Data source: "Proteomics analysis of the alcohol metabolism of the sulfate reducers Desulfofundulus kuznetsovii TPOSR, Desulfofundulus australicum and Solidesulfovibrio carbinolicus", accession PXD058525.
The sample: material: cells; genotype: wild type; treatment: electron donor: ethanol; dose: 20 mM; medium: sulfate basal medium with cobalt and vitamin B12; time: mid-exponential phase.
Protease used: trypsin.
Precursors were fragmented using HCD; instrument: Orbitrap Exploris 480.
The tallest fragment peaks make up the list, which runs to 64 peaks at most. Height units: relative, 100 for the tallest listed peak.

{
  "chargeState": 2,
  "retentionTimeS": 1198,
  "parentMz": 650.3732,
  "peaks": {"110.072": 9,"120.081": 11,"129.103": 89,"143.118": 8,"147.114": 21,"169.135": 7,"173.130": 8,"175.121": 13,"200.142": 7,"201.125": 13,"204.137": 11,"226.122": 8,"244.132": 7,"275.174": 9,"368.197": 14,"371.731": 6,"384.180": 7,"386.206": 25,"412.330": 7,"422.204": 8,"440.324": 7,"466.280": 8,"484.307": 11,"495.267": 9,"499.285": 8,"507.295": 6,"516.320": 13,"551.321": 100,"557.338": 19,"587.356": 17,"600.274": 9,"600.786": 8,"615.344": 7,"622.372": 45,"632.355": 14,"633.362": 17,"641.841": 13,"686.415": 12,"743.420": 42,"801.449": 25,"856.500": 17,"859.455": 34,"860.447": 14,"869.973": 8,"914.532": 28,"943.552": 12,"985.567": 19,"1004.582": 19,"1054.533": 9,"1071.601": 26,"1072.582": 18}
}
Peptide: ADKALDVAAGIAGK
Confidence: very high
Mods: none | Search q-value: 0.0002 | Source protein: Universal stress protein (C3Y92_05335, A0A4P6HIP6) | Residues: 13-26 | Order taken from the database: A1-D2, A9-I11
Marked peaks:
* 129.103 = y1-H2O
* 147.114 = y1
* 204.137 = y2
* 275.174 = y3
* 368.197 = b4-H2O
* 386.206 = b4
* 499.285 = b5
* 516.320 = y6
* 557.338 = y12++
* 587.356 = y7
* 641.841 = parent-NH3++
* 686.415 = y8
* 801.449 = y9
* 914.532 = y10
* 985.567 = y11